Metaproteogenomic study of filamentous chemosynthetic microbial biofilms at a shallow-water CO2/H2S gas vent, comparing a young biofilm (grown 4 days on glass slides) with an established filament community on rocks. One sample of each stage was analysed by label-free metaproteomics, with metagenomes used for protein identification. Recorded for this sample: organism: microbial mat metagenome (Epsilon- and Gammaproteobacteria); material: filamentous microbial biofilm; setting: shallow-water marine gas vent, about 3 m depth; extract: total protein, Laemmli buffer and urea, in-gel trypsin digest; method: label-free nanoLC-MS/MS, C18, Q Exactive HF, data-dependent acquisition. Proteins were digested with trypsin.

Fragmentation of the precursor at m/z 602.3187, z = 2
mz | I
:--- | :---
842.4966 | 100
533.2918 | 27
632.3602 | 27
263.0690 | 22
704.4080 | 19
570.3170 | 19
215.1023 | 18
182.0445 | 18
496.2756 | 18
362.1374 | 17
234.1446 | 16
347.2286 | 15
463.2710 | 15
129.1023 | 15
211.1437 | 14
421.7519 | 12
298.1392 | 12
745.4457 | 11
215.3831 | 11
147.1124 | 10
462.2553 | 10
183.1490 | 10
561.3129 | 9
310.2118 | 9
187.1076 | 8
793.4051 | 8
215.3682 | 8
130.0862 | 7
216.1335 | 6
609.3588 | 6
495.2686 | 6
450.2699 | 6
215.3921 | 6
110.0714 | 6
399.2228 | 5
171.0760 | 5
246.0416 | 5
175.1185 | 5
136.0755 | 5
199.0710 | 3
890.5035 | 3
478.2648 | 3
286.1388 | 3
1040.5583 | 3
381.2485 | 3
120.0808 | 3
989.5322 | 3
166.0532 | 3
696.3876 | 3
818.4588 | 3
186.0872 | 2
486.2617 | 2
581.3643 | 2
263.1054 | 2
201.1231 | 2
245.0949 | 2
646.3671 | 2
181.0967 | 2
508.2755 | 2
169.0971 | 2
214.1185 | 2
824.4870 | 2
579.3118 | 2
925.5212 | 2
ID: VDM[Oxidation]PLVADLSK 0.99
Modified residues: oxidation on M3
Chemical formula: C52H90N12O18S
Theoretical neutral mass: 1202.6217 Da
Precursor mass error: +1.0 ppm
Intensity explained: 77%
Bonds covered: 9 of 10
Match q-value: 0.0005
Observed mass: 1202.623 Da
Order taken from the database: V1-D2
Fragment assignments: 842.4966 = y8, 533.2918 = y5, 632.3602 = y6, 263.0690 = int DM[Oxidation], 570.3170 = precursor-CH4SO++, 215.1023 = b2, 496.2756 = int PLVAD, 362.1374 = b3, 234.1446 = y2, 347.2286 = y3, 463.2710 = y9-CH4SO++, 129.1023 = y1-H2O, 211.1437 = int PL, 421.7519 = y8++, 298.1392 = b3-CH4SO, 745.4457 = y7, 147.1124 = y1, 462.2553 = y4, 183.1490 = int PL-CO, 310.2118 = int PLV, 187.1076 = a2, 793.4051 = b8-CH4SO, 130.0862 = y1-NH3, 216.1335 = y2-H2O, 609.3588 = int PLVADL, 495.2686 = y9++, 399.2228 = int LVAD, 286.1388 = int VAD, 1040.5583 = y10-CH4SO, 381.2485 = int PLVA, 989.5322 = y9, 486.2617 = y9-H2O++, 201.1231 = int LS, 245.0949 = int M[Oxidation]P, 508.2755 = b5-CH4SO, 824.4870 = y8-H2O